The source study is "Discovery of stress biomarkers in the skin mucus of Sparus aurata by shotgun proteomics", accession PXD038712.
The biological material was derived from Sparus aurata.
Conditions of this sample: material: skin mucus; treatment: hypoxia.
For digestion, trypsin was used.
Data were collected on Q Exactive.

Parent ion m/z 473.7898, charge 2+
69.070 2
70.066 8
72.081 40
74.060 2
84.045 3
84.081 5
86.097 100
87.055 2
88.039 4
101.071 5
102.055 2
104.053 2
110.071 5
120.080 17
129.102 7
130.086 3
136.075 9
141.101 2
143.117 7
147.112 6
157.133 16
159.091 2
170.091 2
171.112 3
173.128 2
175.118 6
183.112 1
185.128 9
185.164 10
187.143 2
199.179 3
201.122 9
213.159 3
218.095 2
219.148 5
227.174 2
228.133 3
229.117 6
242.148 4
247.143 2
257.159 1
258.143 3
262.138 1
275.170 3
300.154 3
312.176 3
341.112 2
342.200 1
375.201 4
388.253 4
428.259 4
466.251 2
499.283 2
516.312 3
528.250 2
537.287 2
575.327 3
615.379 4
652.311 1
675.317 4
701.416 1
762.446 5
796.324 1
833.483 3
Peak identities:
m/z 147.11: y(1)
m/z 275.17: y(2)
m/z 388.25: y(3)
m/z 516.31: y(4)
m/z 615.38: y(5)
m/z 762.45: y(6)
m/z 833.48: y(7)
m/z 185.13: b(2)
m/z 129.10: y(1)-H2O
m/z 130.09: y(1)-NH3
m/z 257.16: y(2)-H2O
m/z 258.14: y(2)-NH3
m/z 499.28: y(4)-NH3
m/z 157.13: a(2)
m/z 219.15: internal FV-CO
m/z 228.13: internal VQ
m/z 242.15: internal QL
m/z 247.14: internal FV
m/z 375.20: internal FVQ
m/z 72.08: imm. V
m/z 84.05: imm. Q-NH3
m/z 84.08: imm. K-NH3
m/z 86.10: imm. L/I
m/z 101.07: imm. Q
m/z 120.08: imm. F
Peptide matches:
- LAFVQLQK 0.99
Modified residues: none
Molecular formula: C45H75N11O11
Monoisotopic mass: 945.5648 Da
Precursor mass error: +0.3 ppm
Intensity explained: 67%
Backbone bonds with an ion: 7 of 7